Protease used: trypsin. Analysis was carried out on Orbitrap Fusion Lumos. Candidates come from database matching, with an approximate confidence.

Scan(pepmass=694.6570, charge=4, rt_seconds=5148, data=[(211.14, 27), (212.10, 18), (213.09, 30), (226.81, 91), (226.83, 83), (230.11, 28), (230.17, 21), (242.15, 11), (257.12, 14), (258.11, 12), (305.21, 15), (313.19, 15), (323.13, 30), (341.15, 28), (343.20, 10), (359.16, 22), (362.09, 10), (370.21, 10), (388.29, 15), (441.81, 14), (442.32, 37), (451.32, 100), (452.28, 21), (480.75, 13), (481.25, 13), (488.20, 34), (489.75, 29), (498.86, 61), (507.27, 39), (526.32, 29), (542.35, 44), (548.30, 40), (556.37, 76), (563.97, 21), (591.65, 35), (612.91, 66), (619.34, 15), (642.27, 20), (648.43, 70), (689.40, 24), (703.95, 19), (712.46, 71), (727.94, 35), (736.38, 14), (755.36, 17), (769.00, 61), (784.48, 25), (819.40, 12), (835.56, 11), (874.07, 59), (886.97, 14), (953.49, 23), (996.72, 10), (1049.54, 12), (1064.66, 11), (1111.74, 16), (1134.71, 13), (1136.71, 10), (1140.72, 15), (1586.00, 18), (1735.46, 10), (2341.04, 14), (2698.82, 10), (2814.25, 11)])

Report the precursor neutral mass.
2774.599 Da, i.e. (m/z − 1.00728) × 4.

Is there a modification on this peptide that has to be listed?
Yes, modified as follows: acetylation on the N-terminus, a TMTpro tag on K18 and a TMTpro tag on K19.

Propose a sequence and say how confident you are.
* (+42.01)-STQEATLQQPLLQAIDLK(+304.21)K(+304.21) 99%

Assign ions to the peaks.
internal PL (211.14); internal TQ-H2O (212.10); b2-H2O (213.09); internal TQ (230.11); internal LQ (242.15); internal QQ (257.12); internal QE (258.11); tag ion (305.21); internal LQA (313.19); b3-H2O (341.15); internal TLQ (343.20); b3 (359.16); internal LQQ (370.21); y2^2 (442.32); y1 (451.32); internal QPLL (452.28); b4 (488.20); y3^2 (498.86); y4^2 (556.37); y5^2 (612.91); b6-H2O (642.27); y6^2 (648.43); y7-NH3^2 (703.95); y7^2 (712.46); b7-H2O (755.36); y8^2 (769.00); y10^2 (874.07); y3 (996.72); y4 (1111.74)

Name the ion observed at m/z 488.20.
The m/z 488.20 peak is b4, meaning the first 4 residues (STQE), charge 1+.

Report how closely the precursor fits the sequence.
Theoretical m/z 694.6582; mass error -1.8 ppm.